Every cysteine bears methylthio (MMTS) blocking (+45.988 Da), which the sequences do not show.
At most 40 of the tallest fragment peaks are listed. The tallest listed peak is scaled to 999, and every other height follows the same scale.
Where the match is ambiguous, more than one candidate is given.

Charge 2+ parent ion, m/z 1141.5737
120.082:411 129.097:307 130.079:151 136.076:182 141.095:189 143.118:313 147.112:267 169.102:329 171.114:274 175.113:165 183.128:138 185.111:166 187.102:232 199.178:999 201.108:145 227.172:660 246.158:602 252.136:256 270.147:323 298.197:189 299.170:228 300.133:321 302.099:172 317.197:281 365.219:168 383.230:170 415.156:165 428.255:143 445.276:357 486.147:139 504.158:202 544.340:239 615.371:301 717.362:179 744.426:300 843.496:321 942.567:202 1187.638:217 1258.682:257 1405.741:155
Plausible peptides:
#1 LIADDSDFFANMVVEAVQAVK - confident, 99%
Modifications: none
Elemental formula: C102H160N24O33S
Calculated mass: 2281.1300 Da
Cleavages seen: 11 of 20
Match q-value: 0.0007
Protein: T-complex protein 1 subunit alpha (KY290_002145, A0ABQ7WP83)
Peak identities: 199.178 is a2 | 227.172 is b2 | 120.082 is immonium F | 445.276 is y4 | 843.496 is y8 | 143.118 is internal AV-CO | 615.371 is y6 | 744.426 is y7 | 171.114 is internal AV | 147.112 is y1 | 1258.682 is y12 | 544.340 is y5 | 299.170 is internal AVQ | 1187.638 is y11 | 942.567 is y9 | 302.099 is internal ADD | 1405.741 is y13 | 428.255 is y4-NH3

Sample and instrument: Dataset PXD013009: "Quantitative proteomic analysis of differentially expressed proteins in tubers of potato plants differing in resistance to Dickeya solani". Biological source: Solanum tuberosum. Recorded for this sample: material: tuber tissue. Protease used: trypsin. Instrument: Q Exactive.